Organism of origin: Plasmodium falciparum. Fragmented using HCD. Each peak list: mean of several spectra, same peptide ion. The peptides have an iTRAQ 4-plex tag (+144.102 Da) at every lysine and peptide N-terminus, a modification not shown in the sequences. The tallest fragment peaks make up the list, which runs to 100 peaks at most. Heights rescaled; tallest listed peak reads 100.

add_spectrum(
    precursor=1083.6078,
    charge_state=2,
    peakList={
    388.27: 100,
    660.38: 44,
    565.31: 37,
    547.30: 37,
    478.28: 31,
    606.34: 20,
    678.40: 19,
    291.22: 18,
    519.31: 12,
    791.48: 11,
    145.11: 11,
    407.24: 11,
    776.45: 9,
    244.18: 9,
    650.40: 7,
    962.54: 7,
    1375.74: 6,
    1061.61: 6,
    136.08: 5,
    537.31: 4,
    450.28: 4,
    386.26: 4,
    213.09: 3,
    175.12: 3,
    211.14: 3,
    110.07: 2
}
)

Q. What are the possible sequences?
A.
1. VYASLIGNVLTDAVSMPK	99%

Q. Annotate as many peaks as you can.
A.
- Y immonium, 136.08
- cleaved tag, 145.11
- b1, 244.18
- y1, 291.22
- y2, 388.27
- b2, 407.24
- a3, 450.28
- b3, 478.28
- y3, 519.31
- a4, 537.31
- b4-H2O, 547.30
- b4, 565.31
- y4, 606.34
- a5, 650.40
- b5-H2O, 660.38
- b5, 678.40
- y6, 776.45
- b6, 791.48
- b8, 962.54
- b9, 1061.61
- y12, 1375.74